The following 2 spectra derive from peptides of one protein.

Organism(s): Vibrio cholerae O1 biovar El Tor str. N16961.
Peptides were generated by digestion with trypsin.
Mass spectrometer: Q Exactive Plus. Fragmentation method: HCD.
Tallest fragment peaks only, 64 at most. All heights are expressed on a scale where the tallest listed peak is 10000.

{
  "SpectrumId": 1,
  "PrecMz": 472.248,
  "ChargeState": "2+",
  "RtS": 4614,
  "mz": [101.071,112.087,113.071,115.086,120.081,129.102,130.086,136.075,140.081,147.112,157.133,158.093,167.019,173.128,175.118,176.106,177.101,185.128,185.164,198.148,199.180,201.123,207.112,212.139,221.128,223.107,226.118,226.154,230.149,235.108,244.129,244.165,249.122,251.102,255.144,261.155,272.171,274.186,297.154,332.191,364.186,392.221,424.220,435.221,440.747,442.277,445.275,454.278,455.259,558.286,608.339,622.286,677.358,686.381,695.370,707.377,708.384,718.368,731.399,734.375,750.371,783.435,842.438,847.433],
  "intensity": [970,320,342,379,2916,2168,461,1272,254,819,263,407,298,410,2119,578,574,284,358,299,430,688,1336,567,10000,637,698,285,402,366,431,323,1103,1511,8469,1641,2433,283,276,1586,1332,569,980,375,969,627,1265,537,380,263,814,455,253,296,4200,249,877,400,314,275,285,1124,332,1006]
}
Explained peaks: 120.08 imm(F), 129.10 y1-18, 130.09 y1-17, 136.08 imm(Y), 147.11 y1, 157.13 internal LA-28, 185.13 internal LA, 207.11 internal FS-28, 221.13 a2, 223.11 internal SY-28, 235.11 internal FS, 244.13 y2-17, 249.12 b2, 251.10 internal SY, 261.16 y2, 332.19 y3, 364.19 internal SYL, 435.22 internal SYLA, 445.28 y4, 608.34 y5, 677.36 y6-18, 695.37 y6, 842.44 y7
Peptide: TFSYLANK - 0.99

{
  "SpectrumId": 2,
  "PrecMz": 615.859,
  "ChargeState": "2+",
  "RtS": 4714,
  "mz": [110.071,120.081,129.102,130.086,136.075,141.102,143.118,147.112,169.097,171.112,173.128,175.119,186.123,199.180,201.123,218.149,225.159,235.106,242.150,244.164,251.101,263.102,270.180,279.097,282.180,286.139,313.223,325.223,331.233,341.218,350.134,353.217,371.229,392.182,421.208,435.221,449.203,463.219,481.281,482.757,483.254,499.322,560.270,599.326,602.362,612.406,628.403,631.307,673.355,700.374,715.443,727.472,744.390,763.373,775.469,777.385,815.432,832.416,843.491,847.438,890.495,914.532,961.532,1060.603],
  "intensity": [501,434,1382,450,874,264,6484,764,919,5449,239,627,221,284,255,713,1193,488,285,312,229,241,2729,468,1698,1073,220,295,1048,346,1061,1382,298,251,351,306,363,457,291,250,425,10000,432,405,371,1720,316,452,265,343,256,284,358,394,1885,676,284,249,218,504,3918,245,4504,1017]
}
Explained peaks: 129.10 y1-18, 130.09 y1-17, 136.08 imm(Y), 141.10 internal PA-28, 143.12 a2, 147.11 y1, 169.10 internal PA, 171.11 b2, 201.12 y2-17, 218.15 y2, 251.10 internal DY-28, 270.18 b3, 279.10 internal DY, 282.18 internal IPA, 286.14 internal VAD, 313.22 y3-18, 331.23 y3, 341.22 b4, 350.13 internal ADY, 353.22 internal PALA, 392.18 internal DYI, 449.20 internal VADY, 463.22 internal ADYI, 499.32 y5, 612.41 y6, 775.47 y7, 890.50 y8, 961.53 y9, 1060.60 y10
Peptide: GIVADYIPALAK - 0.99

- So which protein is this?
  Glutaminase (glsA, Q9KUR1).

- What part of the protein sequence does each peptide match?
  GIVADYIPALAK (22-33), TFSYLANK (206-213).

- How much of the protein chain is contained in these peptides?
  The peptides cover 20 of the 306 residues, i.e. 7%.